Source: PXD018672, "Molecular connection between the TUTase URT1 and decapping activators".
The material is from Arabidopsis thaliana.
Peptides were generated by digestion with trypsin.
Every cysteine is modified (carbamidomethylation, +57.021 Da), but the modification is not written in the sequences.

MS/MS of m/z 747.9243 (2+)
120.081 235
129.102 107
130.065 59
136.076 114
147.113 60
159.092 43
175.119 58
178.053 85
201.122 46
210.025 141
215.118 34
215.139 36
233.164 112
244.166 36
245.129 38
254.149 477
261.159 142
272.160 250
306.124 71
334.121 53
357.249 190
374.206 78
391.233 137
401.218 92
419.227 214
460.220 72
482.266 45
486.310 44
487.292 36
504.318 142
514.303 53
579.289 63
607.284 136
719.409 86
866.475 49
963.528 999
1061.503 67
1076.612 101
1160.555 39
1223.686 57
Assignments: y1 = 147.113, y3 = 357.249, y4 = 504.318, y6 = 719.409, y7 = 866.475, y8 = 963.528, y8 2+ = 482.266, y9 = 1076.612, y10 = 1223.686, b3 = 272.160, b4 = 419.227, y1-H2O = 129.102, y4-H2O = 486.310, y4-NH3 = 487.292, b3-H2O = 254.149, b4-H2O = 401.218, b5-H2O = 514.303, a3 = 244.166, a4 = 391.233, TL internal = 215.139, LF-CO internal = 233.164, PF internal = 245.129, LF internal = 261.159, PFSQ internal = 460.220, PFSQF internal = 607.284, imm. F = 120.081
Rank 1: GTLFIPFSQFPLK
Est. probability: 99%
Close rivals: none found
PTMs: none | Formula: C75H111N15O17 | Precursor mass error: +3.9 ppm | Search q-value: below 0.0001 | Stretches of unproven order: G1-L3, S8-Q9, P11-L12